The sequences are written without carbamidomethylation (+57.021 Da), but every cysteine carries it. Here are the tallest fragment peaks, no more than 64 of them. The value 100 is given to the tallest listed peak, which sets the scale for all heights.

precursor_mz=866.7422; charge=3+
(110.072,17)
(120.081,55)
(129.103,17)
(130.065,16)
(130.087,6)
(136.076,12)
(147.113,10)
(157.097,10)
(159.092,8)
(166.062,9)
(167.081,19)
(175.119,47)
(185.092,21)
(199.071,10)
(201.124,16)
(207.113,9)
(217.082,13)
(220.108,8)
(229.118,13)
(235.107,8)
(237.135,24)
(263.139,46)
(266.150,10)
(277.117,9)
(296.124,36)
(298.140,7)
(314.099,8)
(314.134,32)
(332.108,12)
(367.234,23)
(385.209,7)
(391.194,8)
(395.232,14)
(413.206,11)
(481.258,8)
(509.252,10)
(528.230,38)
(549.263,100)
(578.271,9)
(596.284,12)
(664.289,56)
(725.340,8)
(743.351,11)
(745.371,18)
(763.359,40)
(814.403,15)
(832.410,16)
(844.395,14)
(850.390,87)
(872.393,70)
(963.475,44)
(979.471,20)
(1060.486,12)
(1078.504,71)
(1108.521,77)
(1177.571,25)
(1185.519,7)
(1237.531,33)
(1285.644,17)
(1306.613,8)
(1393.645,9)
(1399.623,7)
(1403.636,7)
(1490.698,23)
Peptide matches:
1) VHPPAGWSFEPSEVDLSVDGTTDR	99%
Monoisotopic mass: 2597.2034 Da; Matched intensity: 74%; Bonds covered: 16 of 23; Order taken from the database: V1-H2, P3-W7, G20-T21, T22-D23
Annotated peaks:
(110.072,17) <Imm-H>
(120.081,55) <Imm-F>
(129.103,17) <n/a>
(130.065,16) <n/a>
(130.087,6) <n/a>
(136.076,12) <n/a>
(147.113,10) <n/a>
(157.097,10) <int(PS-CO)>
(159.092,8) <Imm-W>
(166.062,9) <n/a>
(167.081,19) <int(PS-H2O)>
(175.119,47) <y1>
(185.092,21) <int(PS)>
(199.071,10) <int(SE-H2O)>
(201.124,16) <int(LS)>
(207.113,9) <int(SF-CO)>
(217.082,13) <int(SE)>
(220.108,8) <n/a>
(229.118,13) <int(EV)>
(235.107,8) <int(SF)>
(237.135,24) <b2>
(263.139,46) <n/a>
(266.150,10) <int(PPA)>
(277.117,9) <int(FE)>
(296.124,36) <int(EPS-H2O)>
(298.140,7) <n/a>
(314.099,8) <n/a>
(314.134,32) <int(EPS)>
(332.108,12) <n/a>
(367.234,23) <n/a>
(385.209,7) <n/a>
(391.194,8) <y3>
(395.232,14) <n/a>
(413.206,11) <int(PSEV)>
(481.258,8) <n/a>
(509.252,10) <int(PPAGW)>
(528.230,38) <int(PSEVD)>
(549.263,100) <y5>
(578.271,9) <n/a>
(596.284,12) <int(PPAGWS)>
(664.289,56) <y6>
(725.340,8) <n/a>
(743.351,11) <n/a>
(745.371,18) <b7>
(763.359,40) <y7>
(814.403,15) <b8-H2O>
(832.410,16) <b8>
(844.395,14) <n/a>
(850.390,87) <y8>
(872.393,70) <n/a>
(963.475,44) <y9>
(979.471,20) <b9>
(1060.486,12) <y10-H2O>
(1078.504,71) <y10>
(1108.521,77) <b10>
(1177.571,25) <y11>
(1185.519,7) <n/a>
(1237.531,33) <n/a>
(1285.644,17) <n/a>
(1306.613,8) <y12>
(1393.645,9) <y13>
(1399.623,7) <n/a>
(1403.636,7) <b13-H2O>
(1490.698,23) <y14>

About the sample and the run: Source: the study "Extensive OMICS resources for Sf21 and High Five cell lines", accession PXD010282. Organisms in this study: Spodoptera frugiperda and Trichoplusia ni. Experimental condition: strain: Sf21; material: cells; extract: tryptic peptides, high pH reversed-phase prefractionated; method: MaxQuant Andromeda peak list, HCD FTMS. Digest: trypsin. Charge deconvolution was applied to those fragments whose charge was readable.